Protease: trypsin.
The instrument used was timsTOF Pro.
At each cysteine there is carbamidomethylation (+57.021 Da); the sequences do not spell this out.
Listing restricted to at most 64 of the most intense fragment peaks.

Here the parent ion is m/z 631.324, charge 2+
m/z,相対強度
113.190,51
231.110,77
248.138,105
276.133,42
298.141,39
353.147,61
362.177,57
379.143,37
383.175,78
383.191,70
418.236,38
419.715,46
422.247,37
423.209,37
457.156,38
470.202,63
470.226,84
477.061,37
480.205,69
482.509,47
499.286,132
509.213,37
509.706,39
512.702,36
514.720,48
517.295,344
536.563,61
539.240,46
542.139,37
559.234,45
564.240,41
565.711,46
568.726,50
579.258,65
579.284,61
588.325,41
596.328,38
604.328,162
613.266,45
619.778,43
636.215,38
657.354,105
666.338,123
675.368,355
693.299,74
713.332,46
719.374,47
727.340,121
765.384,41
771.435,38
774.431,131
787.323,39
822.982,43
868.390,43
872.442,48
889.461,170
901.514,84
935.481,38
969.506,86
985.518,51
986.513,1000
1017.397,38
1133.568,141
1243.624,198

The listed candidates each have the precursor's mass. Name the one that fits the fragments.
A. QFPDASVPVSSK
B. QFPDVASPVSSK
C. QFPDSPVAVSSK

Answer B: QFPDVASPVSSK. The number of matched b and y ions is 6 for A, 8 for B and 5 for C.

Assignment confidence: 99%
Fragment matches: y10 = 986.513, y7 = 675.368, y5 = 517.295, y9 = 889.461, y6 = 604.328, y11 = 1133.568, y5-H2O = 499.286, y8 = 774.431, b7-H2O = 727.340, y7-H2O = 657.354, a2 = 248.138, internal PDVAS = 470.226, internal PDVA = 383.191, b4-H2O = 470.202, y9-NH3 = 872.442, b2 = 276.133